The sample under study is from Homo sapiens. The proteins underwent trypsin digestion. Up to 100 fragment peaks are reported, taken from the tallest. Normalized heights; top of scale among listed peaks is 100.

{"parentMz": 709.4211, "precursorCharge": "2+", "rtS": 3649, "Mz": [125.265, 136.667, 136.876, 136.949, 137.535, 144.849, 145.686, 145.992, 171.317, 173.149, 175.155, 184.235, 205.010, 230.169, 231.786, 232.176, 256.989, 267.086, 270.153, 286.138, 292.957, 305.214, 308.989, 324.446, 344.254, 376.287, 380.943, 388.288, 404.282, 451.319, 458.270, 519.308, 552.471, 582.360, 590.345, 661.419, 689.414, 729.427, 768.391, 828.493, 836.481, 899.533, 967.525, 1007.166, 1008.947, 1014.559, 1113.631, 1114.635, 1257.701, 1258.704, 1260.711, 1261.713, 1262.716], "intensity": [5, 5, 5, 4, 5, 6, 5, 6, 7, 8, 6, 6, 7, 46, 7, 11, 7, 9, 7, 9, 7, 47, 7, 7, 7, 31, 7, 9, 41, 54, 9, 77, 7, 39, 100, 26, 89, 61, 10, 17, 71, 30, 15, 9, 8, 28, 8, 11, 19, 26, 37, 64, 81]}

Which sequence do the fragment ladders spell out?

The neutral mass is 1416.828 Da for the 2+ precursor at m/z 709.4211.

y series read C-terminus first; origin at water plus a proton (19.018):
y1 451.319: +432.301 = K(+304.21)
y2 582.360: +131.041 = M
y3 729.427: +147.067 = F
y4 828.493: +99.066 = V
y5 899.533: +71.040 = A
y6 1014.559: +115.026 = D
Last y ion to whole peptide (MH+): 403.28 = V with the terminal +304.21

Here is the b series, read from the N-terminus and starting from a proton (1.007):
b1 404.282: +403.275 = V with the terminal +304.21
b2 519.308: +115.026 = D
b3 590.345: +71.037 = A
b4 689.414: +99.069 = V
b5 836.481: +147.067 = F
b6 967.525: +131.044 = M
Mass difference, last b ion to MH+ minus H2O: 432.30 = K(+304.21)

For the matched peptide, (tmtpro)-VDAVFMK(tmtpro), the calculated mass is 1416.830 Da.

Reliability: 0.99
Assignments:
ion	m/z
y1	451.32
y2	582.36
y3	729.43
y4	828.49
y5	899.53
y6	1014.56
b1	404.28
b2	519.31
b3	590.35
b4	689.41
b5	836.48
b6	967.53
a1	376.29
a4	661.42
internal DAV	286.14
intact tag	305.21